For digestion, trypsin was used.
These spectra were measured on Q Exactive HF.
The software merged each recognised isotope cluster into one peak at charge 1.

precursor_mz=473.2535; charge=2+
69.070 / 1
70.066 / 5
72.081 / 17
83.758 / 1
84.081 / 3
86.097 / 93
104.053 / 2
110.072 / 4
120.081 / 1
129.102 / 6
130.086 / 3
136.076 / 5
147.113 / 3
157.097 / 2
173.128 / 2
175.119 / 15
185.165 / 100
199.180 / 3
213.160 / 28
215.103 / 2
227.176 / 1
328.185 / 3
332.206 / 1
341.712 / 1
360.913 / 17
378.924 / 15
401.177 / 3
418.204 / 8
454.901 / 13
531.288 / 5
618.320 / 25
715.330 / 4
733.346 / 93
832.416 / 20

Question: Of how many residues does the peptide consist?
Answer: The peptide is 8 residues long.

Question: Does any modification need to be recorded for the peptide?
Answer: No, nothing to report.

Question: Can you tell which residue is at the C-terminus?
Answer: It is arginine (R).

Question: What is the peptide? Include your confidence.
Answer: IVDSIQDR 0.99

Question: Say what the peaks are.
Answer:
imm. V 72.08
imm. L/I 86.10
y1 175.12
a2 185.17
b2 213.16
int. VD 215.10
b3 328.19
y3-NH3 401.18
y3 418.20
y4 531.29
y5 618.32
y6-H2O 715.33
y6 733.35
y7 832.42

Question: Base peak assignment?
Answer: The peak at m/z 185.165 is a2: the first 2 residues (IV), charge 1+, minus CO.

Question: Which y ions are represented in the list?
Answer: y1, y3, y4, y5, y6 and y7.

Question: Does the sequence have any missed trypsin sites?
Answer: No site was missed.